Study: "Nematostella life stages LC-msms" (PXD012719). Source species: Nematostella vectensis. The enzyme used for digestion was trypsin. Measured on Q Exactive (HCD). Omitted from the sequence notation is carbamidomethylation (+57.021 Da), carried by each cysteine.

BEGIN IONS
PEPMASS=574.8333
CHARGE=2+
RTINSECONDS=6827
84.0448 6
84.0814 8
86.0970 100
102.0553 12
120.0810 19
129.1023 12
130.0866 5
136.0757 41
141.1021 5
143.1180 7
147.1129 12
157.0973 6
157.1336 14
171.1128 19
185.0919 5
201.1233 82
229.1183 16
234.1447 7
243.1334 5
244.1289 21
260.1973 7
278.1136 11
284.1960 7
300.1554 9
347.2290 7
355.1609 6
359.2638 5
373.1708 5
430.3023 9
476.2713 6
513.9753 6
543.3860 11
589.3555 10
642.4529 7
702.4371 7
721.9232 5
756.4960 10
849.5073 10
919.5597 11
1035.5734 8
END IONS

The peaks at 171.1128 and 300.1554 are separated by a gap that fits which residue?
With a residue mass of 129.0426, glutamate (E) matches the gap of 129.0426.

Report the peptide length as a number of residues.
The peptide is 10 residues long.

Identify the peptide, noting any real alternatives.
- LGEFLLELSK, probability 99%

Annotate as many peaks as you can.
147.11,y1+ +K
234.14,y2+ +S
347.23,y3+ +L
476.27,y4+ +E
589.36,y5+ +L
702.44,y6+ +L
849.51,y7+ +F
1035.57,y9+ +GE
171.11,b2+ +LG
300.16,b3+ +E
129.10,y1-H2O+
130.09,y1-NH3+
143.12,a2+
201.12,internal-LS
243.13,internal-LE
84.04,imm(E-H2O)
84.08,imm(K-NH3)
86.10,imm(L/I)
102.06,imm(E)
120.08,imm(F)

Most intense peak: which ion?
What appears at m/z 86.0970 is imm(L/I), namely the immonium ion of leucine or isoleucine.

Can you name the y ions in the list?
y1, y2, y3, y4, y5, y6, y7 and y9.